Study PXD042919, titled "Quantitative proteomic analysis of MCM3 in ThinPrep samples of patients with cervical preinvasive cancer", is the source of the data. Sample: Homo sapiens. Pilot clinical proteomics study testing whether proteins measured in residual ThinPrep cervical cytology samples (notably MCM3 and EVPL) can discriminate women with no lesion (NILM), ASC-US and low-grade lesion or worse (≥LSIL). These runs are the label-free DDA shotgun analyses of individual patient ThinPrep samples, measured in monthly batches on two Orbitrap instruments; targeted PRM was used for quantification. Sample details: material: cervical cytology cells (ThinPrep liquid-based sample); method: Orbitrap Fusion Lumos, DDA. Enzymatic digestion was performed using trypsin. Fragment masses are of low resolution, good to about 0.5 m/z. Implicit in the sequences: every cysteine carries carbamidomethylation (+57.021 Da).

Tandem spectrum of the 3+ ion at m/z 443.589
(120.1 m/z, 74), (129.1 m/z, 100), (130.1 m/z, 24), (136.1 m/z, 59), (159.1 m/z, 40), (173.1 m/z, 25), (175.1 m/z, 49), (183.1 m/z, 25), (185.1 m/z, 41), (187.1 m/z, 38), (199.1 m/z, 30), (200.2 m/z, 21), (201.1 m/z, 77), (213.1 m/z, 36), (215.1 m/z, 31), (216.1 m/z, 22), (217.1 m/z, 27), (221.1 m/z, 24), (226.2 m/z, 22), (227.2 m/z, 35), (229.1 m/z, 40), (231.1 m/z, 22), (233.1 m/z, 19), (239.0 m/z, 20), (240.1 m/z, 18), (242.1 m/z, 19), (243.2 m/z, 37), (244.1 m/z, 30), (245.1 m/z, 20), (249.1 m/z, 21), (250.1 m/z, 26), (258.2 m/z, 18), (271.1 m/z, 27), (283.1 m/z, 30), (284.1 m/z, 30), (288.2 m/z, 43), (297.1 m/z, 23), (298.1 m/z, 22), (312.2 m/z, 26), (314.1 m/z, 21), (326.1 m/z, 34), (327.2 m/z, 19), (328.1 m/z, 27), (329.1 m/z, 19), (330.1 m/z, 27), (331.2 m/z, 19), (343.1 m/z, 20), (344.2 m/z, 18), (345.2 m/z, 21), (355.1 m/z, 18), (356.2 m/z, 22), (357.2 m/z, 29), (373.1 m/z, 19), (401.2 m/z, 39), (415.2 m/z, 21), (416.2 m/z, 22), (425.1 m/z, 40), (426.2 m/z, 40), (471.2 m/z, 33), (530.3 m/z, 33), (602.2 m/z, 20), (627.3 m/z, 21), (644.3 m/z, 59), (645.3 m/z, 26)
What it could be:
  DLKNITNELLR	very strong
Modifications: none; Formula: C57H101N17O19; Measured neutral mass: 1327.745 Da
Ion assignments: 175.1: y1 | 288.2: y2 | 401.2: y3 | 530.3: y4 | 644.3: y5 | 229.1: b2 | 357.2: b3 | 471.2: b4 | 343.1: b6++ | 201.1: a2 | 645.3: y5 iso1